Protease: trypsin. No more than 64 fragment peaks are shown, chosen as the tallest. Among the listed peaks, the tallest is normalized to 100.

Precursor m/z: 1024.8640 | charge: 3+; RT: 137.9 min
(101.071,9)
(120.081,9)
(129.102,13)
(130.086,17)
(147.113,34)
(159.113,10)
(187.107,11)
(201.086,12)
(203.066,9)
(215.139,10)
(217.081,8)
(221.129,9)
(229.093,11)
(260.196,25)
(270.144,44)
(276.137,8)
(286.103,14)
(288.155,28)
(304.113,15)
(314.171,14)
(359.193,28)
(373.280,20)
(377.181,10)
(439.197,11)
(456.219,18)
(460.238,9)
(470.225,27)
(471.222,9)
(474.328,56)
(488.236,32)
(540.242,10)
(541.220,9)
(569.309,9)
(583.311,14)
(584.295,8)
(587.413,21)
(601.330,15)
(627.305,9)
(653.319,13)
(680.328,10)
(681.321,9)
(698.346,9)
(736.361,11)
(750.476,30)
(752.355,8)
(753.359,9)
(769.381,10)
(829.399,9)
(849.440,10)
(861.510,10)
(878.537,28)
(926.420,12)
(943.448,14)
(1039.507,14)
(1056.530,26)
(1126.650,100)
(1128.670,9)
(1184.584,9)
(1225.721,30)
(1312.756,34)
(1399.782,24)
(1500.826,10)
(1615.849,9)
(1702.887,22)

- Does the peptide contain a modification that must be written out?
  No, none to report.

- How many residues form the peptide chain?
  Length: 28 residues.

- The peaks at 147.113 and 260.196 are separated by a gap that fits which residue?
  The step is 113.083; leucine or isoleucine (L/I) has residue mass 113.084 and matches it.

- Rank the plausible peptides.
  SSIAELNNNIQSVSDTSSVTFQYLTLLK, probability 0.99

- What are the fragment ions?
  147.11,y1
260.20,y2
373.28,y3
474.33,y4
587.41,y5
750.48,y6
878.54,y7
1126.65,y9
1225.72,y10
1312.76,y11
1399.78,y12
1500.83,y13
1615.85,y14
1702.89,y15
288.16,b3
359.19,b4
488.24,b5
829.40,b8
943.45,b9
1056.53,b10
1184.58,b11
129.10,y1-H2O
130.09,y1-NH3
861.51,y7-NH3
270.14,b3-H2O
470.23,b5-H2O
583.31,b6-H2O
926.42,b9-NH3
1039.51,b10-NH3
460.24,a5
159.11,internal SV-CO
187.11,internal SV
201.09,internal AE
203.07,internal SD
215.14,internal LT
217.08,internal DT
229.09,internal NN
286.10,internal SDT-H2O
304.11,internal SDT
314.17,internal IAE
377.18,internal TFQ
439.20,internal FQY
456.22,internal LNNN
471.22,internal ELNN
540.24,internal TFQY
101.07,immonium Q
120.08,immonium F

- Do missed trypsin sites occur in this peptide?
  The peptide contains none.

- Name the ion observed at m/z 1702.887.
  The signal at m/z 1702.887 corresponds to y15, namely the last 15 residues (SDTSSVTFQYLTLLK), charge 1+.

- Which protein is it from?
  Fibrinogen beta chain (Fgb, Q8K0E8), residues 115 to 142.